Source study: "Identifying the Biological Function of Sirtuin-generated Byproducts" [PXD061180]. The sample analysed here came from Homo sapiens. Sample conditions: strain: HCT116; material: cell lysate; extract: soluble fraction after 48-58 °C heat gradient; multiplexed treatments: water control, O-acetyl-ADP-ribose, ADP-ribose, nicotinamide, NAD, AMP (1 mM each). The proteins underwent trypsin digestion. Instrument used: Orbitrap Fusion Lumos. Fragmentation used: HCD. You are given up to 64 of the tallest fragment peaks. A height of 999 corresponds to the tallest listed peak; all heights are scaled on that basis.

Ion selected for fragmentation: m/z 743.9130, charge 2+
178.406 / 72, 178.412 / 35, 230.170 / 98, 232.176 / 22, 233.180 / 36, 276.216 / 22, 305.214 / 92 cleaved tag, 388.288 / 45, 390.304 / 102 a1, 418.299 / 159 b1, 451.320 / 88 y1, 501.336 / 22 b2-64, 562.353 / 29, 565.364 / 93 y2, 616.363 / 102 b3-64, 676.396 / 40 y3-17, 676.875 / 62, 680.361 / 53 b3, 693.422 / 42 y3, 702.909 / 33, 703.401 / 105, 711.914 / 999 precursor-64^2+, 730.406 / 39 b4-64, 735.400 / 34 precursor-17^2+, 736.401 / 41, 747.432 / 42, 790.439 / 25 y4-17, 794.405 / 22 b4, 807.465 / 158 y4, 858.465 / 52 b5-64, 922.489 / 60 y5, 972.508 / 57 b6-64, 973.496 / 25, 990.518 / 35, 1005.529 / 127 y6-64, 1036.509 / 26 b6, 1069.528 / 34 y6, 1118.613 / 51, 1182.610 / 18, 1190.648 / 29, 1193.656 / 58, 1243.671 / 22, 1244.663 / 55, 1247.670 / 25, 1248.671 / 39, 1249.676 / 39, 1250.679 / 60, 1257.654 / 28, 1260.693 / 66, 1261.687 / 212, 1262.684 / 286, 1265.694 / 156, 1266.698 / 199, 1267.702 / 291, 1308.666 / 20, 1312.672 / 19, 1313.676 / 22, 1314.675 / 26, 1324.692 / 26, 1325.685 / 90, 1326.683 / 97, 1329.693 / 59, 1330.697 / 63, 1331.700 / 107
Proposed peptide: (+304.21)-LM(+15.99)DNQNK(+304.21), probability 99%
Modified residues: a TMTpro tag on the N-terminus, oxidation on M2 and a TMTpro tag on K7 | Error: +0.5 ppm | Intensity explained: 46% | Backbone bonds with an ion: 6 of 6 | Precursor neutral mass: 1485.811 Da | Order not fixed by the main ion series: none